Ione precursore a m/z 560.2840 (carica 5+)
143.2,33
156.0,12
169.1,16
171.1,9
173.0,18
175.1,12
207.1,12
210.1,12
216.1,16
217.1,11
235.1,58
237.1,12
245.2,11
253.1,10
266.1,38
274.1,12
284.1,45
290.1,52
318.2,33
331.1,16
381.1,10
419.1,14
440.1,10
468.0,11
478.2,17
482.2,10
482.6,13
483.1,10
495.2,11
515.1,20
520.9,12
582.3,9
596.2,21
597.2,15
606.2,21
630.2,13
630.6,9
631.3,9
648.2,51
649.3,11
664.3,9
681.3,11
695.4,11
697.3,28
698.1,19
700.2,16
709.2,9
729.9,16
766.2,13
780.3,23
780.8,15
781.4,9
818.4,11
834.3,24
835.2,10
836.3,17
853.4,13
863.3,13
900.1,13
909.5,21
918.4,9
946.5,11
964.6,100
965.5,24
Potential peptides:
- (cam)-IFTNDADFSGITNDHKPAVSQVVHK | 90%
PTMs: carbamidomethylation on the N-terminus
Molecular formula: C123H189N35O40
Precursor error: +0.2 ppm
Matched intensity: 44%
Backbone bonds with an ion: 11 of 24
Measured neutral mass: 2796.384 Da
Stretches of unproven order: N4-D5, A6-D7, F8-I11, N13-H15, P17-V19, S20-V23, H24-K25
Identified fragments:
  284.1 y2
  697.3 y6
  964.6 y9
  729.9 y13^2+
  780.3 y14^2+
  171.1 b1
  318.2 b2
  419.1 b3
  648.2 b5
  834.3 b7
  853.4 b15^2+
  266.1 y2-H2O
  143.2 a1
  290.1 a2
  649.3 b5 isotope
  835.2 b7 isotope
  965.5 y9 isotope

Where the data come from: The enzyme used for digestion was trypsin. Fragmentation | HCD. Fragment m/z values are accurate only to about 0.5.